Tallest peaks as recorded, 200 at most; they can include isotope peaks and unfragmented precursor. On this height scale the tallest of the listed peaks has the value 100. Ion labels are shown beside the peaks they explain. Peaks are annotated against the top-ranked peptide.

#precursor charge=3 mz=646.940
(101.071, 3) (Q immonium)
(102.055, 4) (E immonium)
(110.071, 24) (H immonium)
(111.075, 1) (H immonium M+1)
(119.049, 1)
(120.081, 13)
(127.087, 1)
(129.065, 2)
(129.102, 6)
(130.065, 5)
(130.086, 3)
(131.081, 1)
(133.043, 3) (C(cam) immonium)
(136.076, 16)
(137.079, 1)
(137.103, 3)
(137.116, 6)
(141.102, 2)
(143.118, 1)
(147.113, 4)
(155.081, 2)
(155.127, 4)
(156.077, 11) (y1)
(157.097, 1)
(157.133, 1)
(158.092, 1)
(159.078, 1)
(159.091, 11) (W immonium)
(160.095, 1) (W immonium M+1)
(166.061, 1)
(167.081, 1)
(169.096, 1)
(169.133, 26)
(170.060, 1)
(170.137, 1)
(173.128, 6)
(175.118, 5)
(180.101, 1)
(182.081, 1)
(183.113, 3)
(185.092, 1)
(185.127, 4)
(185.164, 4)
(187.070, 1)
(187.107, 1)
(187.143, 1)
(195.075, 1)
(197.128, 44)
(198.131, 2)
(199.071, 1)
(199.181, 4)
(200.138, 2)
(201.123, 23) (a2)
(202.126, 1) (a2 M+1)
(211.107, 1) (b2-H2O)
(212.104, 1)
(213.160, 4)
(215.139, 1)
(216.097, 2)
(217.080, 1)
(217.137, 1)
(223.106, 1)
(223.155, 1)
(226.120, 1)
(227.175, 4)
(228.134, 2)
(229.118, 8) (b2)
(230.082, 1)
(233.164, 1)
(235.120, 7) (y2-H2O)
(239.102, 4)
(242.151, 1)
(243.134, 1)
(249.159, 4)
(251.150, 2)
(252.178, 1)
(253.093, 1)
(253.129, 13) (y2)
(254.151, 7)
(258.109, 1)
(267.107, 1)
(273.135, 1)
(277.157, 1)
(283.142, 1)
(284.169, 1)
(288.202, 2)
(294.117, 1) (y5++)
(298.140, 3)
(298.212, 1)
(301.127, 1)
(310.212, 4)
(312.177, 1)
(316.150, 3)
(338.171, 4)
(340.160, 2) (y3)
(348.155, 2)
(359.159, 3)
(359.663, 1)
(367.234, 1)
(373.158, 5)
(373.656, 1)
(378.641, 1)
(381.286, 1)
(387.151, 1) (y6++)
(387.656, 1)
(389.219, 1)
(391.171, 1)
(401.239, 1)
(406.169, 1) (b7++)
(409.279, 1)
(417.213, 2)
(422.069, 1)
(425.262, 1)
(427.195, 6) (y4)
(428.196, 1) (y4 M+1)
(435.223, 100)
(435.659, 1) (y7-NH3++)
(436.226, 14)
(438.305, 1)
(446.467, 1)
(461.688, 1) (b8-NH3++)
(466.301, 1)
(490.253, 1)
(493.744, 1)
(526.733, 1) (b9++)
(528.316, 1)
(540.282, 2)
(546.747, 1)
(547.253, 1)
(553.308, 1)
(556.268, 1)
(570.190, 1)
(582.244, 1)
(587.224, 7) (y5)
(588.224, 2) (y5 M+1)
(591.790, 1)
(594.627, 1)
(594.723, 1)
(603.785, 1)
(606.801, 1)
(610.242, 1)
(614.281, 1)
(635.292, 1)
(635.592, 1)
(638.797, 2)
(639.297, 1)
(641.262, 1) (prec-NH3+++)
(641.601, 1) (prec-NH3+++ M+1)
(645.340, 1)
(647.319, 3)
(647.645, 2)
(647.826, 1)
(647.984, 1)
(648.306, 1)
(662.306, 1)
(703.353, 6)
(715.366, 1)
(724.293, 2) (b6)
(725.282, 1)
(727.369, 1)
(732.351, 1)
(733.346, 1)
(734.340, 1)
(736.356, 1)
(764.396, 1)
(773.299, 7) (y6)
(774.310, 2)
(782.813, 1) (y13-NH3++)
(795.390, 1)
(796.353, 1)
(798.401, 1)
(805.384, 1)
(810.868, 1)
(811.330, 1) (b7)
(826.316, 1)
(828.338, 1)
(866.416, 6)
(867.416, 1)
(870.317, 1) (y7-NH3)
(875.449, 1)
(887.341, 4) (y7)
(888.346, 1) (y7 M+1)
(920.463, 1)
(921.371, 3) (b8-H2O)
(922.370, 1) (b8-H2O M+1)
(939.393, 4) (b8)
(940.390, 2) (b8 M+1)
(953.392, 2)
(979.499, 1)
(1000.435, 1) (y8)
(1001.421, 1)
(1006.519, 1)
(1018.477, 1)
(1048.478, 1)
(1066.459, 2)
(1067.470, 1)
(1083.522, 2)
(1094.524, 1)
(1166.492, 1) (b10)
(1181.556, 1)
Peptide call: DLENHN[+0.9840]SQLNWC[+57.0215]SSPH - 0.50; alternatively DLEN[+0.9840]HNSQLNWC[+57.0215]SSPH - 0.45
Protein match: Epidermal growth factor receptor substrate 15 (EPS15, P42566)
Species: Homo sapiens
Precursor neutral mass: 1937.798 Da

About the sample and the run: The sample was taken from Homo sapiens. Sample details: material: formalin-fixed paraffin-embedded tumor tissue; clinical group: diffuse large B-cell lymphoma; mixed: patient tumor and super-SILAC cell line standard; extract: tryptic peptides, strong anion exchange fractionation. Peptides were fragmented with HCD.